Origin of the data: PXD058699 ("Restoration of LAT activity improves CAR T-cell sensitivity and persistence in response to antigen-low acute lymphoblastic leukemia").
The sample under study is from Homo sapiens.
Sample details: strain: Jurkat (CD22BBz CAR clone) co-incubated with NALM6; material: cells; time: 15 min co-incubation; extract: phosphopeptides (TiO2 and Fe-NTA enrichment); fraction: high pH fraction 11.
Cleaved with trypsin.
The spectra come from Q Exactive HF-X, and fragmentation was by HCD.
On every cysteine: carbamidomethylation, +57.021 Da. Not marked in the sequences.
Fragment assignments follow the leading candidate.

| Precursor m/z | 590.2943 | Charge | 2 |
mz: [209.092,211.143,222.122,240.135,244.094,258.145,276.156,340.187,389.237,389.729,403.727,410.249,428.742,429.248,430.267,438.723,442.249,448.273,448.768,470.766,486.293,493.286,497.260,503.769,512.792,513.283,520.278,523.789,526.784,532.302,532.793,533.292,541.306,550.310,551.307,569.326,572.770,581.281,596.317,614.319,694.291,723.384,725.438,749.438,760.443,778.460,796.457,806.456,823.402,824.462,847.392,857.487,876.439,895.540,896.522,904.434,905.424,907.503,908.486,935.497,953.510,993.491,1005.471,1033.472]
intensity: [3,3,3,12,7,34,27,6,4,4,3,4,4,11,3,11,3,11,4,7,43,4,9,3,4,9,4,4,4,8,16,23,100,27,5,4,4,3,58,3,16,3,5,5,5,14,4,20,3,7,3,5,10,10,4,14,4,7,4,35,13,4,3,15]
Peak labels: {"y2 +EK": 276.16, "y3 +L": 389.24, "y4 +P": 486.29, "y6 +RT(ph)": 823.40, "y8(2+) +GI": 497.26, "b3 +GEG": 244.09, "b5 +IR": 513.28, "b6 +T(ph)": 694.29, "b8 +PL": 904.43, "b9 +E": 1033.47, "y2-H2O": 258.15, "y5-H3PO4": 569.33, "y6-H3PO4": 725.44, "y8-H3PO4": 895.54, "y8-H3PO4(2+)": 448.27, "y9-H3PO4(2+)": 512.79, "b6-H3PO4": 596.32, "b8-H3PO4": 806.46, "b8-H3PO4(2+)": 403.73, "b9-H3PO4": 935.50, "a8": 876.44, "precursor-H3PO4(2+)": 541.31, "precursor-H2O(2+)": 581.28, "int PL": 211.14, "int PLE": 340.19}
Putative IDs:
  GEGIRT(ph)PLEK (0.99)
Mods: phosphorylation on T6; Explained intensity: 64%; Backbone bonds with an ion: 8 of 9; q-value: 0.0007; Species: Homo sapiens; Neutral mass: 1178.574 Da; Order not shown by the fragments: G1-E2